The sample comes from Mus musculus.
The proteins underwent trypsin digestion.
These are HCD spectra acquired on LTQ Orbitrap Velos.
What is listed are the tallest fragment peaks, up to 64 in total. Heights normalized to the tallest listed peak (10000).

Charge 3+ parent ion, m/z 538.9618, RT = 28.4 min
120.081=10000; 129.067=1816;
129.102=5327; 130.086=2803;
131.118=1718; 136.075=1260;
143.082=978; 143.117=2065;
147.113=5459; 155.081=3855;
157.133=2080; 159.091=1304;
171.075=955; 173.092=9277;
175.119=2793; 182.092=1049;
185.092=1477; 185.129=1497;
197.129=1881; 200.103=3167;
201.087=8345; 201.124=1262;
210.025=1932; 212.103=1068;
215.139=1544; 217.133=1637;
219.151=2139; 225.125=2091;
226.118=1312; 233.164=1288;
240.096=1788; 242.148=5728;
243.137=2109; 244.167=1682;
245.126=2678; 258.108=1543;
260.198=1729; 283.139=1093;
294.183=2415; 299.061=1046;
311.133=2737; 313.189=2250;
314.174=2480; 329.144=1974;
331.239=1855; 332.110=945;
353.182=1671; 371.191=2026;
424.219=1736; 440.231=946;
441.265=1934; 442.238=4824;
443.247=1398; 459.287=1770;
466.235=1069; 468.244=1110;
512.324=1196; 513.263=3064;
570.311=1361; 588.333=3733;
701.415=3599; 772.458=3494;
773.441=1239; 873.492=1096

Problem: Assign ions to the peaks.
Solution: 147.11 y1 +K | 260.20 y2 +I | 331.24 y3 +A | 459.29 y4 +Q | 588.33 y5 +E | 701.42 y6 +L | 772.46 y7 +A | 873.49 y8 +T | 201.09 b2 +AE | 314.17 b3 +L | 442.24 b4 +Q | 513.26 b5 +A | 129.10 y1-H2O | 130.09 y1-NH3 | 424.22 b4-H2O | 173.09 a2 | 311.13 internal EQA-H2O | 313.19 internal LQA | 329.14 internal EQA | 353.18 internal ELQ-H2O | 371.19 internal ELQ

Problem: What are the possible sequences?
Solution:
- AELQAQTTALEQAIK: 0.99

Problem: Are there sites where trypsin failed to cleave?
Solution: Missed sites: 0.

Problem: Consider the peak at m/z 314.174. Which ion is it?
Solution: Ion: b3. m/z: 314.174. Corresponds to the first 3 residues (AEL), charge 1+.

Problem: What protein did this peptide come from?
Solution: Filensin (Bfsp1, A2AMT1), residues 238 to 252.